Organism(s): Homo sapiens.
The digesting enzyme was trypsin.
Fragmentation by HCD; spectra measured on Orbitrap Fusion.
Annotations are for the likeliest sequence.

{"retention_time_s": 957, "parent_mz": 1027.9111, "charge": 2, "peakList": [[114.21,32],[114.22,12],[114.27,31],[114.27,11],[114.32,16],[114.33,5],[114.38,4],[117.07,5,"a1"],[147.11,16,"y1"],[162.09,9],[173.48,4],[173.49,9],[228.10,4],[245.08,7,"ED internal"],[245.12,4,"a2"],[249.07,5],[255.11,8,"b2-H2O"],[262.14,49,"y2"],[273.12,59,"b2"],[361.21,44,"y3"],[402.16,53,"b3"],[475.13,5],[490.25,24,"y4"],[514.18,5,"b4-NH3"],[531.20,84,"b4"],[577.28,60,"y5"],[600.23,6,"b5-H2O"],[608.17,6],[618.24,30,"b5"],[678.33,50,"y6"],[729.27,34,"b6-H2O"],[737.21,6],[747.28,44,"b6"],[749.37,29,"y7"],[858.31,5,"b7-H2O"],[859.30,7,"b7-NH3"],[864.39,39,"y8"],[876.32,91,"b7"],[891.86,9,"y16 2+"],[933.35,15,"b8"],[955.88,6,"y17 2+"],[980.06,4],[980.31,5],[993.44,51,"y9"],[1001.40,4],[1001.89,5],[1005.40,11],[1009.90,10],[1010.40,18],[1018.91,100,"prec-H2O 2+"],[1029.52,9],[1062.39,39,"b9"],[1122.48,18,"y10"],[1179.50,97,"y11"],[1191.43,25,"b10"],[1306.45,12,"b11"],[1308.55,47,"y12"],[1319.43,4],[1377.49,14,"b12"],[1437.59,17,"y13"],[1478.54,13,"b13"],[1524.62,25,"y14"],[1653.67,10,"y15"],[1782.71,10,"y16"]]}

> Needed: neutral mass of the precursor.
A neutral mass of 2053.808 Da follows from (m/z − 1.00728) × 2.

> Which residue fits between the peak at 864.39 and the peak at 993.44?
Taking the difference yields 129.05, in agreement with glutamate (E), residue mass 129.04.

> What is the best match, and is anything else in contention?
[+57.0215]-SQEESEEGEEDATSEVDK 85%

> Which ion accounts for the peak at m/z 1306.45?
mz=1306.45; ion=b11; description=the first 11 residues (SQEESEEGEED), charge 1+

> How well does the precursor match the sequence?
Calculated m/z 1027.9115 implies an error of -0.3 ppm.

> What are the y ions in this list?
y1, y2, y3, y4, y5, y6, y7, y8, y9, y10, y11, y12, y13, y14, y15, y16 and y17.